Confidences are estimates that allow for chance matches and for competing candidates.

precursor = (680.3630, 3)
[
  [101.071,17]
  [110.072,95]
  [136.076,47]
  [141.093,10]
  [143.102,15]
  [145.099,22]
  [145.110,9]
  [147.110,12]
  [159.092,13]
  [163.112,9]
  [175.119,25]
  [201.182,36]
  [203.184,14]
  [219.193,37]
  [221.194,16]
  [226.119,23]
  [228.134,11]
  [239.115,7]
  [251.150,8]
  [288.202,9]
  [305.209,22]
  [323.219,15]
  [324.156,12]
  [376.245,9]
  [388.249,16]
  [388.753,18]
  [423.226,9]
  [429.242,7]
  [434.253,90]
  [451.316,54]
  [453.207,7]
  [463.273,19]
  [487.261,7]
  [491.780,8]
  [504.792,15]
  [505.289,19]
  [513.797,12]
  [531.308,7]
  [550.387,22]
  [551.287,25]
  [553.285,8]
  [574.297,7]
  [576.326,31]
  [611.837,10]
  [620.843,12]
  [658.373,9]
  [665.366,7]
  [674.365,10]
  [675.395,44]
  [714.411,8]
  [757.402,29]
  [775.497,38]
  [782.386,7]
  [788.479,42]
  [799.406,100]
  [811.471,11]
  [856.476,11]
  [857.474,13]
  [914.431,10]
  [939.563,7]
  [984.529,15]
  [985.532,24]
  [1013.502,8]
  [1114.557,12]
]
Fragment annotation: 175.119: y1, 487.261: y4, 574.297: y5, 799.406: y7, 914.431: y8, 1013.502: y9, 1114.557: y10, 376.245: b1, 505.289: b2, 576.326: b3, 675.395: b4, 788.479: b5, 463.273: b6++, 513.797: b7++, 620.843: b9++, 782.386: y7-NH3, 504.792: b7-H2O++, 611.837: b9-H2O++, 674.365: precursor-H2O+++, 453.207: int. HTVD, 101.071: Imm-Q, 110.072: Imm-H
Best hit: (+304.21)-AEAVLHTVDPQSPTNR, probability 0.99
Modified residues: an iTRAQ 8-plex tag on the N-terminus
Chemical formula: C80[13C]7H143N26[15N]O29
Mass error: -3.8 ppm
Share of listed intensity explained: 40%
Backbone bonds with an ion: 12 of 15
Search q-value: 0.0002
Precursor neutral mass: 2038.067 Da
Residues the ladder does not order: P10-Q11, P13-N15
Probably co-isolated: (+304.21)-EPPEVQIYPQVK(+304.21), 3+, precursor 679.06. Ions: 451.316: y1, 531.308: b2, 550.387: y2, 757.402: b4, 775.497: y4, 856.476: b5, 984.529: b6

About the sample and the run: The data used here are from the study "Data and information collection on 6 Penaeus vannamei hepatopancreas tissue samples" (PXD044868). Sampled organism(s): Penaeus vannamei. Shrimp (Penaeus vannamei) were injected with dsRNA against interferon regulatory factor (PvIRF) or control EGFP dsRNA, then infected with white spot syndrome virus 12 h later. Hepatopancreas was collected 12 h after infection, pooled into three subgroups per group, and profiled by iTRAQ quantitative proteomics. Conditions of this sample: material: hepatopancreas; treatment: white spot syndrome virus infection; time: 12 h post infection. Proteolysis: trypsin. Instrument | Q Exactive HF.